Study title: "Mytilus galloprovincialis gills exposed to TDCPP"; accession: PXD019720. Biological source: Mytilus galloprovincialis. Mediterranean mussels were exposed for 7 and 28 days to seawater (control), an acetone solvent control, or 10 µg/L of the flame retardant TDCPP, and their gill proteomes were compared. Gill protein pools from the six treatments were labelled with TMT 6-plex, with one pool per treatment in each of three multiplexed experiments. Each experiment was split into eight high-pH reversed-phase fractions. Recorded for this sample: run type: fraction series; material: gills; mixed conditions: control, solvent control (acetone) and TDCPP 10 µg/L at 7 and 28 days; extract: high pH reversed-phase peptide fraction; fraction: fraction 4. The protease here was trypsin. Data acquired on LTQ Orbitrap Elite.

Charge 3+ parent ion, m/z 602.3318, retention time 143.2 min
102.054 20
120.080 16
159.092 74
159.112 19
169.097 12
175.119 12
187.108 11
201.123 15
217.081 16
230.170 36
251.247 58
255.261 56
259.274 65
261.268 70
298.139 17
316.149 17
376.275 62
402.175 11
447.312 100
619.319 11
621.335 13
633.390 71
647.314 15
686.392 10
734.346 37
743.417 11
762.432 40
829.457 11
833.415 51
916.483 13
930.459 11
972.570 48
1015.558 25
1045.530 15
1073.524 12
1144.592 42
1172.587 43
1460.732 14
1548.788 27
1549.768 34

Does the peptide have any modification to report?
Yes. Reportable: a TMT 6/10/11-plex tag on K13.

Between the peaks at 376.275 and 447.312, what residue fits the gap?
It works out to 71.037, which fits alanine (A) (residue mass 71.037).

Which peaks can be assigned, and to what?
- y1+ +K(+229.16), 376.275
- y2+ +A, 447.312
- y3+ +W, 633.390
- y4+ +E, 762.432
- y6+ +PL, 972.570
- b2+ +VS, 187.108
- b3+ +E, 316.149
- b7+, 833.415
- b8+ +P, 930.459
- b10+ +LE, 1172.587
- b2-H2O+, 169.097
- b3-H2O+, 298.139
- a2+, 159.112
- a10+, 1144.592
- int(SE), 217.081
- imm(E), 102.054
- imm(F), 120.080
- imm(W), 159.092
- tag ion, 230.170

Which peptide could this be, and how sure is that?
VSEVFRDPLEWAK(+229.16)
ID confidence: confident

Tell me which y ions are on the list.
y1, y2, y3, y4 and y6.